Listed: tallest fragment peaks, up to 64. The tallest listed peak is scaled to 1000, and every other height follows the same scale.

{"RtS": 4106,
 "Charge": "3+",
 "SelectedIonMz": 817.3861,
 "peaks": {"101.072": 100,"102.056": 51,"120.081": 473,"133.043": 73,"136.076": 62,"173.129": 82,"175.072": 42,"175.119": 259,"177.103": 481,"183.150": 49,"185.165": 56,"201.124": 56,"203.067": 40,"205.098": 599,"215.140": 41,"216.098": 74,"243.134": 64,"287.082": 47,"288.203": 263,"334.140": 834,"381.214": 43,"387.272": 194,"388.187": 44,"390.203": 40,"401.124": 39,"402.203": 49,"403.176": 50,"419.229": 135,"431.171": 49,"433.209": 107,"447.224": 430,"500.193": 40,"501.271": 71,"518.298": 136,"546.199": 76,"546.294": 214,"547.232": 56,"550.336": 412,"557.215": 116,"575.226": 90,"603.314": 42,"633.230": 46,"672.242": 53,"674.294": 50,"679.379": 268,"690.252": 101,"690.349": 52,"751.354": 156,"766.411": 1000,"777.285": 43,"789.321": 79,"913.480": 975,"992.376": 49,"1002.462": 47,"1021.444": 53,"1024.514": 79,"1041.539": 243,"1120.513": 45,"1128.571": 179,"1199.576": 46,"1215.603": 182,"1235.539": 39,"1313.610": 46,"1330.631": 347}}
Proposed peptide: GFEIVGSC[Carbamidomethyl]GGGVDSSQFSEYVLR - 99%
Precursor error: +5.9 ppm | Intensity explained: 83% | From protein: BTB/POZ domain-containing protein KCTD1 (KCTD1, Q719H9) | Position in protein: 214-236 | Observed mass: 2449.136 Da
Peak identities: immonium Q 101.072, immonium E 102.056, immonium F 120.081, immonium C(cam) 133.043, immonium Y 136.076, internal-SS 175.072, y1 175.119, a2 177.103, internal-DS 203.067, b2 205.098, internal-EI-CO 215.140, internal-SQ 216.098, internal-EI 243.134, y2 288.203, b3 334.140, y3 387.272, internal-FEI 390.203, a4 419.229, b4 447.224, a5 518.298, b5 546.294, y4 550.336, b6 603.314, y5 679.379, b7 690.349, y6 766.411, y7 913.480, y19++ 1002.462, b11 1021.444, y8-NH3 1024.514, y8 1041.539, b12 1120.513, y9 1128.571, y10 1215.603, b13 1235.539, y11-NH3 1313.610, y11 1330.631

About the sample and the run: The biological material was derived from Homo sapiens. Recorded for this sample: strain: U2OS; material: cells; method: Q Exactive HF; fraction: F2. Protease: trypsin. Fragmentation = HCD.